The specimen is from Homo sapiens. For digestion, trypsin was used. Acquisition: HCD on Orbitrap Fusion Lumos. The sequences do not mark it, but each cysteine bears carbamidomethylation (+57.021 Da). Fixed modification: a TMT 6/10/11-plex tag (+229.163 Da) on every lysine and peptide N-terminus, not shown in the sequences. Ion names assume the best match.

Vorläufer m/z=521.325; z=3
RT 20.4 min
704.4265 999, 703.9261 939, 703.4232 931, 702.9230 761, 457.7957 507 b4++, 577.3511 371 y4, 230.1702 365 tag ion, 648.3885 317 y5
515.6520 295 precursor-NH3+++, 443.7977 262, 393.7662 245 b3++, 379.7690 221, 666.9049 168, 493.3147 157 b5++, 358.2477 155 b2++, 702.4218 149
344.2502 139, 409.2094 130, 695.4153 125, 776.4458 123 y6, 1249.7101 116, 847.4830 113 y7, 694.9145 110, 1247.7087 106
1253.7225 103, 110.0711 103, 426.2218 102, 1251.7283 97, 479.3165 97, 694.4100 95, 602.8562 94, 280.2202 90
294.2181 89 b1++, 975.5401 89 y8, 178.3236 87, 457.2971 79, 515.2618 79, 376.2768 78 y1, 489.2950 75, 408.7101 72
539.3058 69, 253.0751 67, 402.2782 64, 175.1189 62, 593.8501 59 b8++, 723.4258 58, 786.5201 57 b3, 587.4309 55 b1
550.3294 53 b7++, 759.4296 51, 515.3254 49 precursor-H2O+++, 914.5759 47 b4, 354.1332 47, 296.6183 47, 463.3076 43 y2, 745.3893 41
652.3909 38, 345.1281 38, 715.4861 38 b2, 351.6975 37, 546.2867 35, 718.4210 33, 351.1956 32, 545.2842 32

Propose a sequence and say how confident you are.
1) KQAQAGGSK, 0.99

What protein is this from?
Zinc finger CCCH domain-containing protein 15 (ZC3H15, Q8WU90), residues 5 to 13.

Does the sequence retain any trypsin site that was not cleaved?
Uncut after K1; total 1.

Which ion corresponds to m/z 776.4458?
Peak at m/z 776.4458, assigned y6: the last 6 residues (QAGGSK), charge 1+.